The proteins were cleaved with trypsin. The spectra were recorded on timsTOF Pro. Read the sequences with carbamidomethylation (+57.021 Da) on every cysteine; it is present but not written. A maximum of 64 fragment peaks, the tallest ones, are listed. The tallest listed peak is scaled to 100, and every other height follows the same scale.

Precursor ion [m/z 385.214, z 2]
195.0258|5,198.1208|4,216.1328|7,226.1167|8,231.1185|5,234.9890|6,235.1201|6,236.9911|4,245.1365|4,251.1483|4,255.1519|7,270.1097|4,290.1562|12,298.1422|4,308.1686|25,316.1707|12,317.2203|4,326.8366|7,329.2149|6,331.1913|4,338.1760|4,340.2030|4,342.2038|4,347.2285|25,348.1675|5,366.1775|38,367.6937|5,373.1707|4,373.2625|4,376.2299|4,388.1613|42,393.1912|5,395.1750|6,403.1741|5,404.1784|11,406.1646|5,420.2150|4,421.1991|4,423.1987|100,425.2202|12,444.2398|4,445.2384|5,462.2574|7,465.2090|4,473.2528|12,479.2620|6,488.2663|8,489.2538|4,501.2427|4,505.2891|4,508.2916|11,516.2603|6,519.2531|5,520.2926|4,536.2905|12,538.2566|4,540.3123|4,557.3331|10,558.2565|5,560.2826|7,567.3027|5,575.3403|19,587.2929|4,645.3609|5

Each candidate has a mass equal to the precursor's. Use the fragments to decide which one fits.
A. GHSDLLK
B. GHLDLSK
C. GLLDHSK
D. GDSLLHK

The answer is B. b and y ions that find a matching peak: 1 for A, 6 for B, 1 for C and 1 for D.

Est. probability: 85%
Labelled peaks:
y2-H2O: 216.1328
b3-H2O: 290.1562
b3: 308.1686
y3-H2O: 329.2149
int LDL: 342.2038
y3: 347.2285
int HLD: 366.1775
b4: 423.1987
y4-H2O: 444.2398
y4: 462.2574
int HLDL: 479.2620
a5: 508.2916
b5: 536.2905
y5-H2O: 557.3331
y5: 575.3403